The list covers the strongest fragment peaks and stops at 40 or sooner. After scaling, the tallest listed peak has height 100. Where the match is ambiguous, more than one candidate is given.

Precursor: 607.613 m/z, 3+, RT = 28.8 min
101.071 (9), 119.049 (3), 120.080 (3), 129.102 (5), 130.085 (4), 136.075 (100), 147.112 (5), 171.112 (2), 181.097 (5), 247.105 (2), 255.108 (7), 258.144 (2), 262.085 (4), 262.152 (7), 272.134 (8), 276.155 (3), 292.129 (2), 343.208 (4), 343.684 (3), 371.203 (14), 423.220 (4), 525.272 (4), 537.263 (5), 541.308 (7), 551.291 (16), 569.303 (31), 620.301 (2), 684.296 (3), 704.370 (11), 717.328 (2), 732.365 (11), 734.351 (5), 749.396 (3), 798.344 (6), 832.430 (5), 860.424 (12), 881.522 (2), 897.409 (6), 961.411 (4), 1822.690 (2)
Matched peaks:
147.112: y1+
276.155: y2+
423.220: y3+
537.263: y4+
684.296: y5+
798.344: y6+
961.411: y7+
272.134: b2+
371.203: b3+
569.303: b5+
732.365: b6+
860.424: b7+
129.102: y1-H2O+
130.085: y1-NH3+
258.144: y2-H2O+
620.301: y5-CH4SO+
897.409: y7-CH4SO+
255.108: b2-NH3+
551.291: b5-H2O+
343.208: a3+
541.308: a5+
704.370: a6+
832.430: a7+
262.085: NM[Oxidation] internal
292.129: YQ internal
101.071: imm Q
120.080: imm F
136.075: imm Y
Sequence: DRVPTYQYNM[Oxidation]NFEK
Estimated confidence: 99%
Next best: none
Monoisotopic mass: 1819.8199 Da
Source protein: Caspase-7 (CASP7, P55210)
Location: 53-66
Organism: Homo sapiens

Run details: Sample species: Homo sapiens. Proteins were cut into peptides with trypsin. Recorded with HCD fragmentation (instrument: LTQ Orbitrap Velos).